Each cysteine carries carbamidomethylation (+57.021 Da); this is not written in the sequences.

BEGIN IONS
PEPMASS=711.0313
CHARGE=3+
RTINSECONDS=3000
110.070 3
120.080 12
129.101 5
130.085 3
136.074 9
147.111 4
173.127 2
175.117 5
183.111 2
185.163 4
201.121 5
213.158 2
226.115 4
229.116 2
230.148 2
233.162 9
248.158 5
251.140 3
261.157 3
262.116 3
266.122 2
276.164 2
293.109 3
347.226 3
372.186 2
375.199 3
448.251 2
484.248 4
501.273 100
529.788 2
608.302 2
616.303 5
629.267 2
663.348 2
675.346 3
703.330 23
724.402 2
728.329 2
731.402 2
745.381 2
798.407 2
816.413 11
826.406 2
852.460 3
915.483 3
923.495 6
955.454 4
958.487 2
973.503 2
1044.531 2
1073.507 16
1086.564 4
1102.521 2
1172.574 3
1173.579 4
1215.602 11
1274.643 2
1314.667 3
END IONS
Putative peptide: LFNLVHQAYEVLSDPQTR via the M+1 peak (confidence 0.90)
Modified residues: none; Molecular formula: C96H148N26O29; Calculated monoisotopic mass: 2129.0906 Da; Matched intensity: 77%; Backbone bonds with an ion: 13 of 17; Measured neutral mass: 2130.072 Da (M+1 peak); Order not fixed by the main ion series: L1-F2, L4-H6, P15-Q16
Fragment annotation:
m/z 501.273: y4
m/z 703.330: y6
m/z 120.080: immonium F
m/z 816.413: y7
m/z 1215.602: b10
m/z 233.162: a2
m/z 136.074: immonium Y
m/z 923.495: b8
m/z 616.303: y5
m/z 201.121: int LS
m/z 175.117: y1
m/z 484.248: y4-NH3
m/z 185.163: int LV-CO
m/z 226.115: int PQ
m/z 1086.564: b9
m/z 261.157: b2
m/z 293.109: int YE
m/z 110.070: immonium H
m/z 262.116: int FN
m/z 1314.667: b11
m/z 915.483: y8
m/z 375.199: b3
m/z 251.140: y4²⁺
m/z 852.460: b7
m/z 229.116: int EV
m/z 798.407: y7-H2O
m/z 1044.531: y9
m/z 266.122: int HQ
m/z 276.164: y2
m/z 724.402: b6
m/z 173.127: int LS-CO
m/z 608.302: b10²⁺
m/z 183.111: int LS-H2O
m/z 213.158: int LV

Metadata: The sample originates from Homo sapiens. The protease here was trypsin. Which fragmentation method? HCD.